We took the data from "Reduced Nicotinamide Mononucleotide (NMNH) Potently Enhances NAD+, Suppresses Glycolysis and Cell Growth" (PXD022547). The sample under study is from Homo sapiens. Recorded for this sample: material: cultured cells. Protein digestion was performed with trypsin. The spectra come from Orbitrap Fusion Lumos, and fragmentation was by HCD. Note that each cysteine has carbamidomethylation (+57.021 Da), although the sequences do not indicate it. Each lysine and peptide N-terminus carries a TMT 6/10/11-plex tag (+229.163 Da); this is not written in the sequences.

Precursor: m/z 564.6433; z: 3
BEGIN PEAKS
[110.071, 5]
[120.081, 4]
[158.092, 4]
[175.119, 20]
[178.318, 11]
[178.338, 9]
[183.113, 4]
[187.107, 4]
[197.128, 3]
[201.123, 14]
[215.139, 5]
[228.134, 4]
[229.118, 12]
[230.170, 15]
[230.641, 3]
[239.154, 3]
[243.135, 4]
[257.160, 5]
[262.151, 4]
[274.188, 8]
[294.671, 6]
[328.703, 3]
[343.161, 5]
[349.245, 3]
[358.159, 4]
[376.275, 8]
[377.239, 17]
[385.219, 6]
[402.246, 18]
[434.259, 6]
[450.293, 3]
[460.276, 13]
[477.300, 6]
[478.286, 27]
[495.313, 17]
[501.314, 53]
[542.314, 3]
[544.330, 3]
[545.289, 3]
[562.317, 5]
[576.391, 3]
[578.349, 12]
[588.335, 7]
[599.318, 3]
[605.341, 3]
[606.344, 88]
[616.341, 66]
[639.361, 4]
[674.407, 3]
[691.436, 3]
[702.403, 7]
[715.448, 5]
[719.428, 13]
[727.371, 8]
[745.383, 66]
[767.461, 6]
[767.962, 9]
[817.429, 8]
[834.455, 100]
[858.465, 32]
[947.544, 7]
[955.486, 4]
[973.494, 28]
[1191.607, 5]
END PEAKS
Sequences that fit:
- FTQLDLEDVQVR: 99%
Formula: C72[13C]4H123N18[15N]O24
Theoretical neutral mass: 1690.9093 Da
Precursor error: -0.7 ppm
Explained intensity: 83%
Bonds covered: 11 of 11
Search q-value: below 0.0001
Organism: Homo sapiens
Neutral mass: 1690.908 Da
Order taken from the database: none
Peak annotations: 834.455 = b5 | 606.344 = b3 | 745.383 = y6 | 616.341 = y5 | 501.314 = y4 | 858.465 = y7 | 973.494 = y8 | 478.286 = b2 | 175.119 = y1 | 402.246 = y3 | 377.239 = b1 | 230.170 = tag ion | 201.123 = internal-LD-28 | 719.428 = b4 | 460.276 = b2-18 | 229.118 = internal-LD | 578.349 = a3 | 274.188 = y2 | 727.371 = y6-18 | 817.429 = b5-17 | 702.403 = b4-17 | 947.544 = b6 | 588.335 = b3-18 | 385.219 = y3-17 | 257.160 = y2-17 | 1191.607 = b8 | 215.139 = internal-LE-28 | 343.161 = internal-DVQ | 120.081 = imm. F | 228.134 = internal-VQ | 158.092 = y1-17 | 955.486 = y8-18 | 243.135 = internal-LE | 358.159 = internal-DLE | 450.293 = a2 | 349.245 = a1 | 691.436 = a4 | 599.318 = y5-17